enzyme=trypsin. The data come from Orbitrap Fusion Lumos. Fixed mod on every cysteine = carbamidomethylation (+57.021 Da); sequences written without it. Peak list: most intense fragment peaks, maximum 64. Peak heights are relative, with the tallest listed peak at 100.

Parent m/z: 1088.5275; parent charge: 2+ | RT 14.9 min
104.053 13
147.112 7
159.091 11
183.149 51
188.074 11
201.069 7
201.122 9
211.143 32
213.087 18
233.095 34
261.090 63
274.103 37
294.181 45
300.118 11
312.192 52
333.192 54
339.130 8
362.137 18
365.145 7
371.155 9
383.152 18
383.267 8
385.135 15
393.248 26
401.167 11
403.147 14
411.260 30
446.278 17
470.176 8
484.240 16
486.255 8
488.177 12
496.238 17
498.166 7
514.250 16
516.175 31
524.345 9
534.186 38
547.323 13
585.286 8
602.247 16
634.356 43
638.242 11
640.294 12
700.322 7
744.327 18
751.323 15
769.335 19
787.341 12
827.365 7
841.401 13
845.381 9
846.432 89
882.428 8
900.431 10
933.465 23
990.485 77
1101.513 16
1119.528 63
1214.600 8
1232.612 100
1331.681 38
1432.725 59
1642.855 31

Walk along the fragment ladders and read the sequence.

Precursor: m/z 1088.5275; charge: 2+; neutral mass: 2175.040 Da.

The y ions, taken from the C-terminus, build up from water plus a proton (19.018):
y1 147.112: +128.094 = K
y2 333.192: +186.080 = W
y3 446.278: +113.086 = L/I
y4 547.323: +101.045 = T
y5 634.356: +87.033 = S
y7 846.432: +212.076 = possibly D + P (order not shown)
y8 933.465: +87.033 = S
y9 990.485: +57.020 = G
y10 1119.528: +129.043 = E
y11 1232.612: +113.084 = L/I
y12 1331.681: +99.069 = V
y13 1432.725: +101.044 = T
y15 1642.855: +210.130 = possibly L/I + P (order not shown)
Whole peptide (MH+) minus the last y ion: 533.19 = an unread stretch

For the b series, read from the N-terminus and start from a proton (1.007):
b2 261.090: +260.083 = possibly E + M (order not shown)
b3 362.137: +101.047 = T
b5 534.186: +172.049 = possibly D + G (order not shown)
b7 744.327: +210.141 = possibly L/I + P (order not shown)

Together the steps give (260.083 Da)T(172.049 Da)(210.141 Da)TVLEGS(212.076 Da)STLWK, with each open stretch written as its mass. Leu and Ile weigh the same, so both are written L.

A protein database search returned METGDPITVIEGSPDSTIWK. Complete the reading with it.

The gap of 260.083 is ME, calculated 260.083.
The gap of 172.049 is GD, calculated 172.048.
The gap of 210.141 is PI, calculated 210.137.
The gap of 212.076 is PD, calculated 212.080.
Its calculated mass is 2175.041 Da, and the precursor gives 2175.040.

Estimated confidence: almost certain, 99%
Peak identities: 104.053 -> imm(M), 147.112 -> y1, 159.091 -> imm(W), 183.149 -> int PI-CO, 201.122 -> int TV, 211.143 -> int PI, 213.087 -> int DP, 233.095 -> a2, 261.090 -> b2, 274.103 -> int TGD, 294.181 -> int PIT-H2O, 300.118 -> int SPD, 312.192 -> int PIT, 333.192 -> y2, 362.137 -> b3, 371.155 -> int TGDP, 401.167 -> int PDST, 403.147 -> int ETGD, 411.260 -> int PITV, 446.278 -> y3, 514.250 -> int PDSTI, 516.175 -> b5-H2O, 524.345 -> int PITVI, 534.186 -> b5, 547.323 -> y4, 634.356 -> y5, 744.327 -> b7, 827.365 -> b8-H2O, 846.432 -> y7, 933.465 -> y8, 990.485 -> y9, 1101.513 -> y10-H2O, 1119.528 -> y10, 1214.600 -> y11-H2O, 1232.612 -> y11, 1331.681 -> y12, 1432.725 -> y13, 1642.855 -> y15